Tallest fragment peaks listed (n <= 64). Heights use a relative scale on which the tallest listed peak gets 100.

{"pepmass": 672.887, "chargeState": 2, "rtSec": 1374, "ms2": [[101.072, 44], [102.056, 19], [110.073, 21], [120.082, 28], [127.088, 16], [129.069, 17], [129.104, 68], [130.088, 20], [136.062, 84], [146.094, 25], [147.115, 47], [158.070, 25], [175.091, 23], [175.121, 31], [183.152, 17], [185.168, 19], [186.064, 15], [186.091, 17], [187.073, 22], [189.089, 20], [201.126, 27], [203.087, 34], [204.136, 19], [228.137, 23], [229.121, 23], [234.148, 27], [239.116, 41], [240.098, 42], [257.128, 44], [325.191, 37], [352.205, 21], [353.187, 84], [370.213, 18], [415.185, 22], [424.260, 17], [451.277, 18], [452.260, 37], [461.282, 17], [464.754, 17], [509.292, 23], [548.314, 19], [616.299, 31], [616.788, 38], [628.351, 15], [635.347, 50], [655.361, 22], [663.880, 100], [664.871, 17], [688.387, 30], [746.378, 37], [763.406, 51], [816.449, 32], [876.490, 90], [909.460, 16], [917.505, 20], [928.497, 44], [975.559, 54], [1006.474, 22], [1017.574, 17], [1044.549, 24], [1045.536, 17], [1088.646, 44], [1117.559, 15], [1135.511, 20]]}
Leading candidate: QQIVIQSSGGLSK, 0.99
Mods: none
Chemical formula: C57H101N17O20
Bonds covered: 9 of 12
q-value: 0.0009
Source protein: Stress-70 protein, mitochondrial (HSPA9, P38646)
Residues: 543-555
Precursor neutral mass: 1343.759 Da
Cleavage: one end was not made by the enzyme
Order not shown by the fragments: G9-L11
Marked peaks: precursor-H2O^2 663.880; y(9) 876.490; b(3)-NH3 353.187; y(1)-H2O 129.104; y(10) 975.559; y(8) 763.406; y(7) 635.347; y(1) 147.115; a(1) 101.072; b(2) 257.128; y(11) 1088.646; b(2)-NH3 240.098; b(2)-H2O 239.116; b(4)-NH3 452.260; y(8)-NH3 746.378; y(2) 234.148; internal LS 201.126; internal GGL 228.137; b(3)-H2O 352.205; y(1)-NH3 130.088; y(6) 548.314; b(3) 370.213; b(4)-H2O 451.277; y(5) 461.282

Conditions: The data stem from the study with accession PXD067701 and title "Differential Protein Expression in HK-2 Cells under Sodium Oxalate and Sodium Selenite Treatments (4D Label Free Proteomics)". The sample derives from Homo sapiens. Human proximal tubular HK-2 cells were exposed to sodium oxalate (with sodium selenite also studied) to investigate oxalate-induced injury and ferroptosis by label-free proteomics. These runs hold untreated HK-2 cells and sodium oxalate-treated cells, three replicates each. Conditions of this sample: strain: HK-2; material: cells. The peptides come from proteins digested with trypsin. Fragmentation was carried out by HCD, with Q Exactive as the instrument.